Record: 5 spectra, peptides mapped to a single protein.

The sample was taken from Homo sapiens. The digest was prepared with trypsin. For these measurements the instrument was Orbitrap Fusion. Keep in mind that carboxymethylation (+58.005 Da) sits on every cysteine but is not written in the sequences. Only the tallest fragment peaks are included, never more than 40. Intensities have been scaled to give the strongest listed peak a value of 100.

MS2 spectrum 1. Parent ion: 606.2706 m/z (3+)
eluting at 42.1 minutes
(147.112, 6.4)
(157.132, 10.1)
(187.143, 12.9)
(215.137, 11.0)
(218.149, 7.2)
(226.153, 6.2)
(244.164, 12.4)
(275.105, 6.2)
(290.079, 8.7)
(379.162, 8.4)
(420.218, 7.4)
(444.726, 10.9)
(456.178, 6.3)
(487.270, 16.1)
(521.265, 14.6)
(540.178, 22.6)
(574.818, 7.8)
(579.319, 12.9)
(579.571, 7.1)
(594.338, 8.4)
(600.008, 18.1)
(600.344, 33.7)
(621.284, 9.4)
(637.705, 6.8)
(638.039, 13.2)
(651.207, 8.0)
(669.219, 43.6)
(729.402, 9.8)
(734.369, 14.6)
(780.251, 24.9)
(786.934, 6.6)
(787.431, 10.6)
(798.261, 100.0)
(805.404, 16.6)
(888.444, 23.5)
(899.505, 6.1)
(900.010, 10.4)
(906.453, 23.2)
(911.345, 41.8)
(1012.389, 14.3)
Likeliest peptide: LAKEYEATLEECCAK
Est. probability: 99%
Peak labels: {"y1": 147.112, "y2": 218.149, "y3": 379.162, "y4": 540.178, "y5": 669.219, "y6": 798.261, "y7": 911.345, "y7^2": 456.178, "y8": 1012.389, "b6": 734.369, "b7": 805.404, "b8": 906.453, "y5-H2O": 651.207, "y6-H2O": 780.251, "b8-H2O": 888.444, "b8-H2O^2": 444.726, "a2": 157.132, "int. TL-CO": 187.143, "int. TL": 215.137}

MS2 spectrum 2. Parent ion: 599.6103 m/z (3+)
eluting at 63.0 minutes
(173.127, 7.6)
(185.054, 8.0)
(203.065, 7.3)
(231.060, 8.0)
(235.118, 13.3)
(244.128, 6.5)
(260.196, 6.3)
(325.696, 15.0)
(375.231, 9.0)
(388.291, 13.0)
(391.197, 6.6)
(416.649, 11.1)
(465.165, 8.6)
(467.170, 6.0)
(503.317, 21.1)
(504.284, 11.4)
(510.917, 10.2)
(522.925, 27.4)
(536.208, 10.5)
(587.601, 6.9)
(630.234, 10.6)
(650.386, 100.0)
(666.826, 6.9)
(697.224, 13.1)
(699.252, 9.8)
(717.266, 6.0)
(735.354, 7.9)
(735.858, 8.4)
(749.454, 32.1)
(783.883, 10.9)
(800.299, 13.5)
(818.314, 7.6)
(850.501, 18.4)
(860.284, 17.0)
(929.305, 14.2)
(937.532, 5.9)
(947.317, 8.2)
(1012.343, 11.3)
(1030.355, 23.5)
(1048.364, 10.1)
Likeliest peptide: DDPHACYSTVFDKLK
Est. probability: 99%
Peak labels: {"y2": 260.196, "y3": 388.291, "y4": 503.317, "y5": 650.386, "y5^2": 325.696, "y6": 749.454, "y6^2": 375.231, "y7": 850.501, "y8": 937.532, "y11^2": 666.826, "y12^2": 735.354, "y13^2": 783.883, "y13^3": 522.925, "b2": 231.060, "b5": 536.208, "b6": 697.224, "b7": 860.284, "b8": 947.317, "b9": 1048.364, "b8-H2O": 929.305, "b9-H2O": 1030.355, "a2": 203.065, "int. PH": 235.118, "int. DK": 244.128, "int. FDK": 391.197, "int. PHAC": 467.170, "int. PHACY": 630.234, "int. PHACYS": 717.266, "y12^2 iso1": 735.858}

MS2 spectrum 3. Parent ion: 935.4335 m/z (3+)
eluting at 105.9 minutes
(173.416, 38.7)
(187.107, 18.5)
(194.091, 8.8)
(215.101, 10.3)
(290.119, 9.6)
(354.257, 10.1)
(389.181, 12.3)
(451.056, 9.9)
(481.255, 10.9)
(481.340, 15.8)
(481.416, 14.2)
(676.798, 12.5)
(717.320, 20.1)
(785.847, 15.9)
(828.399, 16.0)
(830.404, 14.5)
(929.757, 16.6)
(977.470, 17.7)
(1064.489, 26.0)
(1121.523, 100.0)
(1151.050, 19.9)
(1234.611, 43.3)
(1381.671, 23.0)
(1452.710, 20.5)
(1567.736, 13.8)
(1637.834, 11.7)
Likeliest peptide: DVCKNYQEAKDAFLGSFLYEYSR
Est. probability: 99%
Peak labels: {"y5": 717.320, "y6": 830.404, "y7": 977.470, "y8": 1064.489, "y9": 1121.523, "y10": 1234.611, "y11": 1381.671, "y12": 1452.710, "y13": 1567.736, "y19^2": 1151.050, "b2": 215.101, "b11^2": 676.798, "b13^2": 785.847, "a2": 187.107, "prec-NH3^3": 929.757}

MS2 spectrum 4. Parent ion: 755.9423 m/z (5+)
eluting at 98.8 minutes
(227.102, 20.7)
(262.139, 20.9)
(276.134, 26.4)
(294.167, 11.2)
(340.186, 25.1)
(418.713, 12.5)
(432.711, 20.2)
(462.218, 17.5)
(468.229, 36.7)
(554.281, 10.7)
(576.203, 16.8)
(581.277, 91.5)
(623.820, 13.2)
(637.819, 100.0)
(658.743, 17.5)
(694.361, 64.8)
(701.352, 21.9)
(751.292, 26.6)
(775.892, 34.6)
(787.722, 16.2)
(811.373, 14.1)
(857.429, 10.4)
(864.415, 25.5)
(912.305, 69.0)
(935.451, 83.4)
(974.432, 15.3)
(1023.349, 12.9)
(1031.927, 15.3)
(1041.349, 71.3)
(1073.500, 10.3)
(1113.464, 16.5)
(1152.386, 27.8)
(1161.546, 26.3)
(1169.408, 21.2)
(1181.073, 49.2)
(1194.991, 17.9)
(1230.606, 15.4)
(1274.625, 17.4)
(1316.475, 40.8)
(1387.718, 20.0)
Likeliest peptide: RHPYFYAPELLYYANKYNGVFQECCQAEDK
Est. probability: 99%
Peak labels: {"y2": 262.139, "y4": 462.218, "y6": 751.292, "y7": 912.305, "y8": 1041.349, "y9": 1169.408, "y10": 1316.475, "y10^2": 658.743, "y17^2": 1031.927, "y18^2": 1113.464, "y19^2": 1194.991, "b2": 294.167, "b4": 554.281, "b5": 701.352, "b6": 864.415, "b6^2": 432.711, "b7": 935.451, "b7^2": 468.229, "b9": 1161.546, "b9^2": 581.277, "b10": 1274.625, "b10^2": 637.819, "b11": 1387.718, "b11^2": 694.361, "b12^2": 775.892, "b13^2": 857.429, "b19^2": 1181.073, "b19^3": 787.722, "b20^2": 1230.606, "y9-NH3": 1152.386, "y9-H2O^2": 576.203, "int. PE": 227.102, "int. FQ": 276.134, "int. PEL": 340.186}

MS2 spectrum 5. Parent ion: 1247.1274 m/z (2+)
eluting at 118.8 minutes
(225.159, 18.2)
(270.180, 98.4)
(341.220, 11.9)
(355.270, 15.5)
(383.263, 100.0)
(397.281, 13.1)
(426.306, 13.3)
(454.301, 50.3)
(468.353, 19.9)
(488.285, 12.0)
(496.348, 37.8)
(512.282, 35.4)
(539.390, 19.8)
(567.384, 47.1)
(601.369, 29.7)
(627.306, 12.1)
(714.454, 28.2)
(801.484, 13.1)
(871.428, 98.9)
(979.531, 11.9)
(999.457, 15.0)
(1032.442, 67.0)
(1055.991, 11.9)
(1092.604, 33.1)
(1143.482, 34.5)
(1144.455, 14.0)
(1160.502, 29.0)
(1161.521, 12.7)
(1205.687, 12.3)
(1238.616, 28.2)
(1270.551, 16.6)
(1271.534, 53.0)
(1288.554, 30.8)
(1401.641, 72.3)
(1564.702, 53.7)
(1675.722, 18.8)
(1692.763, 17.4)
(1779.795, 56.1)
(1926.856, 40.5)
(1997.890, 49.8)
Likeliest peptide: GLVLIAFSQYLQQCPFDEHVK
Est. probability: 99%
Peak labels: {"y4": 512.282, "y5": 627.306, "y7": 871.428, "y8": 1032.442, "y9": 1160.502, "y10": 1288.554, "y11": 1401.641, "y12": 1564.702, "y13": 1692.763, "y14": 1779.795, "y15": 1926.856, "y16": 1997.890, "y16^2": 999.457, "y17^2": 1055.991, "b3": 270.180, "b4": 383.263, "b5": 496.348, "b6": 567.384, "b7": 714.454, "b8": 801.484, "b10": 1092.604, "b11": 1205.687, "y9-NH3": 1143.482, "y10-H2O": 1270.551, "y10-NH3": 1271.534, "y13-NH3": 1675.722, "a4": 355.270, "a5": 468.353, "a6": 539.390, "prec-NH3^2": 1238.616, "int. VLIA": 397.281}

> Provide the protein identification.
Albumin (ALB, P02769, Bos taurus).

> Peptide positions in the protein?
GLVLIAFSQYLQQCPFDEHVK (45-65), RHPYFYAPELLYYANKYNGVFQECCQAEDK (168-197), DVCKNYQEAKDAFLGSFLYEYSR (337-359), LAKEYEATLEECCAK (372-386), DDPHACYSTVFDKLK (387-401).

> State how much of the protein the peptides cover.
17% (104 of 607 residues).